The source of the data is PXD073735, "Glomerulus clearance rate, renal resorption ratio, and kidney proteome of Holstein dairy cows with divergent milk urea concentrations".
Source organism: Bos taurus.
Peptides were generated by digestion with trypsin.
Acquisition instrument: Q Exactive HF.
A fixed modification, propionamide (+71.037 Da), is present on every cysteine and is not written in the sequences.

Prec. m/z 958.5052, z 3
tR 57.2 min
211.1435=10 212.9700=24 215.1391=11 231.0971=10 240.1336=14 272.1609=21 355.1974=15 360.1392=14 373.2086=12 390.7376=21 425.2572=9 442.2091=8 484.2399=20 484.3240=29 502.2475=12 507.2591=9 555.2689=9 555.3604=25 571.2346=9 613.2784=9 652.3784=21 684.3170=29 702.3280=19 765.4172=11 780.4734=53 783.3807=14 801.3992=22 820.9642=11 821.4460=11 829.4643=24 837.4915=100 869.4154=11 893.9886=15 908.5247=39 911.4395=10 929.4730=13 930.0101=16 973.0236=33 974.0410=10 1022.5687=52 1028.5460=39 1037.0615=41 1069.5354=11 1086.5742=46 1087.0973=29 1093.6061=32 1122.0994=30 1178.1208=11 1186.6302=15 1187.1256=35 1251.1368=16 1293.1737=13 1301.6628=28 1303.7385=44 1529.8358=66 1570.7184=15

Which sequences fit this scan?
SALTEEAVQSAEKPEPLANAGPQAPVLR 99%

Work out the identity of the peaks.
internal PL = 211.1435, internal LT = 215.1391, internal TE = 231.0971, b3 = 272.1609, b4-H2O = 355.1974, internal TEE = 360.1392, b4 = 373.2086, y7 2+ = 390.7376, b5-H2O = 484.2399, y4 = 484.3240, b5 = 502.2475, y5 = 555.3604, b6-H2O = 613.2784, y13 2+ = 652.3784, b7-H2O = 684.3170, b7 = 702.3280, y15 2+ = 765.4172, y7 = 780.4734, b8-H2O = 783.3807, b8 = 801.3992, y16-NH3 2+ = 820.9642, y16 2+ = 829.4643, y8 = 837.4915, y17 2+ = 893.9886, y9 = 908.5247, b9-H2O = 911.4395, b9 = 929.4730, y19 2+ = 973.0236, y10 = 1022.5687, y20-NH3 2+ = 1028.5460, y20 2+ = 1037.0615, b11-H2O = 1069.5354, y21 2+ = 1086.5742, y11 = 1093.6061, y22 2+ = 1122.0994, y23-NH3 2+ = 1178.1208, y23 2+ = 1186.6302, y23 2+ M+1 = 1187.1256, y24 2+ = 1251.1368, y25-NH3 2+ = 1293.1737, y25 2+ = 1301.6628, y13 = 1303.7385, y15 = 1529.8358

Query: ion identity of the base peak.
m/z 837.4915 is identified as y8, representing the last 8 residues (GPQAPVLR), charge 1+.

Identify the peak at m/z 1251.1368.
You are looking at y24 2+ at m/z 1251.1368, which corresponds to the last 24 residues (EEAVQSAEKPEPLANAGPQAPVLR), charge 2+.

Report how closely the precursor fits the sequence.
The error is +0.3 ppm, given a calculated m/z of 958.5050.

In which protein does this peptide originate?
Large ribosomal subunit protein uL4m (MRPL4, Q32PI6), residues 22 to 49.